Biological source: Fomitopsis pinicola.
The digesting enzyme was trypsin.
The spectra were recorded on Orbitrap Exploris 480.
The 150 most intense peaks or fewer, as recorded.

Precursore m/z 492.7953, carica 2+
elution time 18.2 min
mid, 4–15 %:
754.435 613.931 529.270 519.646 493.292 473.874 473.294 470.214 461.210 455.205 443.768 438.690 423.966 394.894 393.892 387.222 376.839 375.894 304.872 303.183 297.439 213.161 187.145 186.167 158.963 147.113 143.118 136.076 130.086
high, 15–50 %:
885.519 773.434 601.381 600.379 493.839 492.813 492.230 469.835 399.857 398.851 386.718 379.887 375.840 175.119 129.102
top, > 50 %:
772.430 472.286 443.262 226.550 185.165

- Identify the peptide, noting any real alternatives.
  1. VLGDKPSIR	0.98

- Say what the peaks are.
  772.430 (y7), 185.165 (a2), 472.286 (y4), 443.262 (y8 2+), 600.379 (y5), 175.119 (y1), 386.718 (y7 2+), 773.434 (y7 13C), 601.381 (y5 13C), 885.519 (y8), 213.161 (b2), 443.768 (y8 2+ 13C), 387.222 (y7 2+ 13C), 473.294 (y4 13C), 186.167 (a2 13C)

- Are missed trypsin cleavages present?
  No site was missed.

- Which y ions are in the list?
  y1, y4, y5, y7 and y8.

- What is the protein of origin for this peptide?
  SMP-30/Gluconolactonase/LRE-like region domain-containing protein (FOMPIDRAFT_1124674, S8FCI6, Fomitopsis schrenkii), residues 83 to 91.